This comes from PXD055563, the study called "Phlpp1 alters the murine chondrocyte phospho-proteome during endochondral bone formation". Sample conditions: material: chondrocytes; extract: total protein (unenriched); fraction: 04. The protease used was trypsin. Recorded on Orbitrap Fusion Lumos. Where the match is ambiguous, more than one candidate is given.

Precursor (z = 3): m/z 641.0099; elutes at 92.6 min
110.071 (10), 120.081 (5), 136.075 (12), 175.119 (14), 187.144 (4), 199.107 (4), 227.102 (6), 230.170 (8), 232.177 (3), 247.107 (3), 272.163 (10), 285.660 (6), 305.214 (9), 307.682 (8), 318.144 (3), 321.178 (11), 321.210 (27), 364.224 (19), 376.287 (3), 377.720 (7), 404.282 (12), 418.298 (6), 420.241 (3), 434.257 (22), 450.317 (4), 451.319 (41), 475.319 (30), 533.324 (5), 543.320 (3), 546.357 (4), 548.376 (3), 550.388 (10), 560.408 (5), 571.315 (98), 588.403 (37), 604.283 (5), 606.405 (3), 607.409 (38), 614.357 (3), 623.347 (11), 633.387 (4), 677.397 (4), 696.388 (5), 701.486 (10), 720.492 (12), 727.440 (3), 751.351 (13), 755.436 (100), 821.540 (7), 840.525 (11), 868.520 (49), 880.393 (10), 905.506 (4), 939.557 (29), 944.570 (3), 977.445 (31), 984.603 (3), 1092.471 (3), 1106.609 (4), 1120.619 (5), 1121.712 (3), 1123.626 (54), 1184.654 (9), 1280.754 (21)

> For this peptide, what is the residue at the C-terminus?
Arginine [R].

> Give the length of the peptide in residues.
Residue count: 13.

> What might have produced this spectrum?
(tmtpro)-VALLQDPEFYEHR
Confidence: 99%

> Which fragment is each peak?
175.12 (y_1) | 604.28 (y_4) | 751.35 (y_5) | 880.39 (y_6) | 977.45 (y_7) | 1092.47 (y_8) | 404.28 (b_1) | 475.32 (b_2) | 588.40 (b_3) | 701.49 (b_4) | 944.57 (b_6) | 376.29 (a_1) | 560.41 (a_3) | 110.07 (immonium H) | 120.08 (immonium F) | 136.08 (immonium Y) | 305.21 (intact tag)
Probable co-eluting peptide: (tmtpro)-EHALLAYTLGVK(tmtpro), charge 3, m/z 641.72; its peaks: 451.32 (y_1) | 550.39 (y_2) | 571.32 (b_2) | 607.41 (y_3) | 720.49 (y_4) | 755.44 (b_4) | 821.54 (y_5) | 868.52 (b_5) | 939.56 (b_6) | 984.60 (y_6)